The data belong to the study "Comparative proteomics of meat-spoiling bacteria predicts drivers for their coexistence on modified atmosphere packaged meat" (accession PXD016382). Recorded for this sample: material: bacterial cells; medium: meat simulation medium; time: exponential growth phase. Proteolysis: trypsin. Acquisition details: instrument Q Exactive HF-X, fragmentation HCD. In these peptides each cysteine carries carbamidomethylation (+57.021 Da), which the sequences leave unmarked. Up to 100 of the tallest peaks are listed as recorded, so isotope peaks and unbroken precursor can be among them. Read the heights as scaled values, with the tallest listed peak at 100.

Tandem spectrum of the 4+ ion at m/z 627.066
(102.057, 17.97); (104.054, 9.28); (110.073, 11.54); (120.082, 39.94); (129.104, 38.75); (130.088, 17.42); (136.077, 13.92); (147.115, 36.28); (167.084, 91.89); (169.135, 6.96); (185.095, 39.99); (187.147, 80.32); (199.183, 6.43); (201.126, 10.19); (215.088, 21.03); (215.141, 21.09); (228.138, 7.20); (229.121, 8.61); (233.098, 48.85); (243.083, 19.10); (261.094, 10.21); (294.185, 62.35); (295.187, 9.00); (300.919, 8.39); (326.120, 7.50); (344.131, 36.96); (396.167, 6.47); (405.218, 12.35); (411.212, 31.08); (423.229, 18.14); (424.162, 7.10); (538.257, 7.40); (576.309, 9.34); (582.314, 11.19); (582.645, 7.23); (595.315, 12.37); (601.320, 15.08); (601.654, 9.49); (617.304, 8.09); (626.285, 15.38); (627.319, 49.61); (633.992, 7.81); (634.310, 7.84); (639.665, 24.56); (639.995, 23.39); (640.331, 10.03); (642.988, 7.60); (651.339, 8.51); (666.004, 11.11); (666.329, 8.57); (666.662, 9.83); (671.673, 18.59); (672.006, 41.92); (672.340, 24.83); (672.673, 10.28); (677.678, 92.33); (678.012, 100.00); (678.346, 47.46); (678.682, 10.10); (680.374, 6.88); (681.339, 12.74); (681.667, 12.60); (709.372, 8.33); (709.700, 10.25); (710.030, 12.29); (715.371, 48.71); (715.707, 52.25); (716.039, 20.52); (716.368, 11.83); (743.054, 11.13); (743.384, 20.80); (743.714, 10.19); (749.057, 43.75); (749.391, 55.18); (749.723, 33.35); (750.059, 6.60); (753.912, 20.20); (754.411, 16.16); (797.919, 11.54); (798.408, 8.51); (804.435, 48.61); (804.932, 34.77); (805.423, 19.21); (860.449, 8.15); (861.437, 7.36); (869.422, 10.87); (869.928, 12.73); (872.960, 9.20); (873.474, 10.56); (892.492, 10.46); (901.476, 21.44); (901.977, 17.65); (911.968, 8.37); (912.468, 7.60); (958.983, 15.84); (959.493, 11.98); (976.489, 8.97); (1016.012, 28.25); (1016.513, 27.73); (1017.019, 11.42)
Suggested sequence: EMTLNDGHTFVRPDQILDEFK (99%)
Theoretical neutral mass: 2504.2006 Da | Explained intensity: 68% | Backbone bonds with an ion: 15 of 20 | Organism: Carnobacterium maltaromaticum
What each peak is: a_1 (102.06), imm M (104.05), imm H (110.07), imm F (120.08), y_1-H2O (129.10), y_1-NH3 (130.09), y_1 (147.12), int TL-CO (187.15), int LD-CO (201.13), int TL (215.14), int LN (228.14), int LD (229.12), a_2 (233.10), b_2-H2O (243.08), b_2 (261.09), y_2 (294.19), y_2 M+1 (295.19), b_3-H2O (344.13), y_3-H2O (405.22), y_3 (423.23), int NDGH (424.16), y_4 (538.26), y_14+++ (582.31), y_14+++ M+1 (582.65), y_15+++ (601.32), y_15+++ M+1 (601.65), y_5-NH3 (634.31), y_16+++ (639.67), y_16+++ M+1 (640.00), y_16+++ M+2 (640.33), y_5 (651.34), y_17+++ (677.68), y_17+++ M+1 (678.01), y_17+++ M+2 (678.35), y_17+++ M+3 (678.68), y_11++ (680.37), y_18+++ (715.37), y_18+++ M+1 (715.71), y_18+++ M+2 (716.04), y_18+++ M+3 (716.37), y_19+++ (749.06), y_19+++ M+1 (749.39), y_19+++ M+2 (749.72), y_19+++ M+3 (750.06), y_12++ (753.91), y_12++ M+1 (754.41), y_13++ (804.44), y_13++ M+1 (804.93), y_14++ (872.96), y_7 (892.49), y_15++ (901.48), y_15++ M+1 (901.98), y_16++ (958.98), y_16++ M+1 (959.49), y_17++ (1016.01), y_17++ M+1 (1016.51), y_17++ M+2 (1017.02)